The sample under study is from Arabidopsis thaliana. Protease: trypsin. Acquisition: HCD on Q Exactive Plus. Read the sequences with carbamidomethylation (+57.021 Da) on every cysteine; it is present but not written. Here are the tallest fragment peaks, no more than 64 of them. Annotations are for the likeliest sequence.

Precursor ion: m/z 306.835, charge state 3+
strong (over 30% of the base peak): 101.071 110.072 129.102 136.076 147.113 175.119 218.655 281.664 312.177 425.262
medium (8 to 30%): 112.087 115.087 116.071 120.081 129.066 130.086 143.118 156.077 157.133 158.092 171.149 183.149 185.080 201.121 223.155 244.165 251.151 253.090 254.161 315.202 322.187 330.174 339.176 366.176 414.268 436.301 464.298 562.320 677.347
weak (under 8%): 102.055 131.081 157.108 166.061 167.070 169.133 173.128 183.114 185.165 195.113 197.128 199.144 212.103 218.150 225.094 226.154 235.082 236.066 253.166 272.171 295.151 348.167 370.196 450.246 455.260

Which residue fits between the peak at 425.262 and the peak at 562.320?
Delta = 137.058; match: histidine (H) (residue mass 137.059).

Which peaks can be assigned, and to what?
175.119 y1+ | 312.177 y2+ | 425.262 y3+ | 562.320 y4+ | 281.664 y4++ | 677.347 y5+ | 339.176 y5++ | 129.066 b2+ | 157.108 y1-H2O+ | 158.092 y1-NH3+ | 295.151 y2-NH3+ | 330.174 y5-H2O++ | 101.071 a2+ | 366.176 internal IDH | 110.072 imm. H | 112.087 imm. R-NH3

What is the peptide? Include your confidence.
GAIDHIHR (confidence 0.99)